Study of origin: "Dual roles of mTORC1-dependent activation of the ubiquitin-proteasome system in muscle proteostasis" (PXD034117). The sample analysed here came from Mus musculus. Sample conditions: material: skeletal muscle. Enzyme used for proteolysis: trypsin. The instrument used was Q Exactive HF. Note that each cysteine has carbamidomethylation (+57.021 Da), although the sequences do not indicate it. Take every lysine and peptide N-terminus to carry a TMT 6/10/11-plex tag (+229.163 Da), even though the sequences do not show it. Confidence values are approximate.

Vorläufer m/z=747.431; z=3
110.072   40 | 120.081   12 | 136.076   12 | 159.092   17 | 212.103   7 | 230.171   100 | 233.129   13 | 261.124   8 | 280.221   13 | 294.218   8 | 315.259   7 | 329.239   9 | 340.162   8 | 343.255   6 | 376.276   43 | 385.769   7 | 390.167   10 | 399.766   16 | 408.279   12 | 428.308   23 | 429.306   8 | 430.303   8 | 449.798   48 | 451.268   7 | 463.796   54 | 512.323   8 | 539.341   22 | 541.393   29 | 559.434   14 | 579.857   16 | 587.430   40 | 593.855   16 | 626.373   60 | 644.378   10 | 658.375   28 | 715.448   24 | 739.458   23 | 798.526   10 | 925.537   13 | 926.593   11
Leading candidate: KPNQPYEWISYK (prob. 99%)
Mods: only the fixed ones; Formula: C98[13C]12H165N20[15N]3O26; Monoisotopic mass: 2239.2610 Da; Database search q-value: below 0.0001; Taxon: Mus musculus; Measured neutral mass: 2239.271 Da; Stretches of unproven order: P2-N3
Peak annotations: 136.076: immonium Y; 159.092: immonium W; 212.103: int. PN; 230.171: intact tag; 233.129: int. PY-CO; 261.124: int. PY; 294.218: b1²⁺; 340.162: int. PNQ; 376.276: y1; 390.167: int. PYE; 399.766: b3²⁺; 463.796: b4²⁺; 512.323: b5²⁺; 539.341: y2; 559.434: a1; 587.430: b1; 593.855: b6²⁺; 626.373: y3; 658.375: b7²⁺; 739.458: y4; 798.526: b3; 925.537: y5; 926.593: b4